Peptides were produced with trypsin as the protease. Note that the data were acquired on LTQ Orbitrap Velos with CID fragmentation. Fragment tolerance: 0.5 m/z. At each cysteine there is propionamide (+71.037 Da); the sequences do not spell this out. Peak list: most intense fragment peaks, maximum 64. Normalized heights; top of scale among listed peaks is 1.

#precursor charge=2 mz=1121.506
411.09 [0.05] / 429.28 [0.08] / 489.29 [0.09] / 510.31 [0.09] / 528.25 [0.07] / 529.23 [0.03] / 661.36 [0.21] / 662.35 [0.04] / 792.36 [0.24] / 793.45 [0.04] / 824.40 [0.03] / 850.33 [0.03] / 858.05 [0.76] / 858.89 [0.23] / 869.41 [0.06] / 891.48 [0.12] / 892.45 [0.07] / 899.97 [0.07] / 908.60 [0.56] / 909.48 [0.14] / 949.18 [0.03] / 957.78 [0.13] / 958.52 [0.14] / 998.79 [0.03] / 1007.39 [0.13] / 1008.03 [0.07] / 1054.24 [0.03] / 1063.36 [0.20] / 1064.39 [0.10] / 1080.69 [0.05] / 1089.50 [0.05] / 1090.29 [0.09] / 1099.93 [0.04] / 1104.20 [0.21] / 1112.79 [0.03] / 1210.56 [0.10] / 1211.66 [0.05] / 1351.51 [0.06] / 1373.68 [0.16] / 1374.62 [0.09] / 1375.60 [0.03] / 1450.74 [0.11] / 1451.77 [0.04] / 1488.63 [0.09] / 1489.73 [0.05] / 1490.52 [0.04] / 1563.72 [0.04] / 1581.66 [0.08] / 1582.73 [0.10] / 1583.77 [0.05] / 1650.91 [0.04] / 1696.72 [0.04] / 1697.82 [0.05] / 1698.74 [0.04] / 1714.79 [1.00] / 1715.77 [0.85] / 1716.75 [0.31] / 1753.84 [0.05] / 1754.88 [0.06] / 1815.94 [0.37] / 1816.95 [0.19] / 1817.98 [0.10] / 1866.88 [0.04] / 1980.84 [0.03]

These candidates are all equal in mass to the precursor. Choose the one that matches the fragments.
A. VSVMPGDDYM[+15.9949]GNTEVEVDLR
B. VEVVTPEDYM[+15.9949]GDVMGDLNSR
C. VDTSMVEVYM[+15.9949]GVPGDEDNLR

B, which is VEVVTPEDYM[+15.9949]GDVMGDLNSR. b and y ions with a match: 0 for A, 22 for B and 0 for C.

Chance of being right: 0.99
Peak annotations:
- y4, 489.29
- y6, 661.36
- y7, 792.36
- y8, 891.48
- y11, 1210.56
- y12, 1373.68
- y13, 1488.63
- y15, 1714.79
- y15^2, 858.05
- y16, 1815.94
- y16^2, 908.60
- y17^2, 957.78
- y18^2, 1007.39
- b5, 528.25
- b8, 869.41
- b12, 1351.51
- b13, 1450.74
- b14, 1581.66
- b16, 1753.84
- b17, 1866.88
- b18, 1980.84
- y15-18, 1696.72
- y15-17, 1697.82
- b5-18, 510.31
- b14-18, 1563.72
- precursor-18^2, 1112.79
- b5 13C, 529.23
- y6 13C, 662.35
- y7 13C, 793.45
- y8 13C, 892.45
- y11 13C, 1211.66
- y12 13C, 1374.62
- b13 13C, 1451.77
- y13 13C, 1489.73
- y15-17 13C, 1698.74
- y15 13C, 1715.77
- b16 13C, 1754.88
- y16 13C, 1816.95